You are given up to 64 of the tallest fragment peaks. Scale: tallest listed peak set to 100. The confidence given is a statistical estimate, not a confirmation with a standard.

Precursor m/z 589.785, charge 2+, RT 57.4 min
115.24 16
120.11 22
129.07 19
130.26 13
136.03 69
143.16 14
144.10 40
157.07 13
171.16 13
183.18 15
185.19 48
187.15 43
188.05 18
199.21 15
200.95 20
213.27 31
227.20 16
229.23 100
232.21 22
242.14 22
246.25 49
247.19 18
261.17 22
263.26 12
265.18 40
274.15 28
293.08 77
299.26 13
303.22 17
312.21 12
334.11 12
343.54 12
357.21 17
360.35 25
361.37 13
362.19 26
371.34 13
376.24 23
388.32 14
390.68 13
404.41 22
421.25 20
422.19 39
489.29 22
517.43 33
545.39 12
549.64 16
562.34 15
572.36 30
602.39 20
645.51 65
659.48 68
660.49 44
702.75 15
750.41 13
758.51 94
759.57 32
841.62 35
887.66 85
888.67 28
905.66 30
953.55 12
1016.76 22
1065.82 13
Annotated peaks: 232.21 y2, 489.29 y4, 602.39 y5, 659.48 y6, 758.51 y7, 905.66 y8, 274.15 b2, 421.25 b3, 246.25 a2, 759.57 y7 M+1
Sequence: SWM[Oxidation]VGLQEGR (99%)
Molecular formula: C50H79N15O16S | Theoretical neutral mass: 1177.5550 Da | Matched intensity: 21% | Cleavages seen: 6 of 9 | Protein's organism: Deinococcus radiodurans | Neutral mass: 1177.555 Da

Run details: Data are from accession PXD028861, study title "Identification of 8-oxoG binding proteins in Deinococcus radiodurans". Organism: Deinococcus radiodurans R1 = ATCC 13939 = DSM 20539. Recorded for this sample: strain: R1 (ATCC 13939); material: whole-cell lysate; genotype: wild type; treatment: 8-oxoG-modified RNA bait; medium: TGY; time: harvested at OD600 0.8; extract: RNA affinity pull-down eluate. Digestion: trypsin. The technique used to fragment the peptides was HCD. The fragment scans are low resolution (about ±0.5 m/z).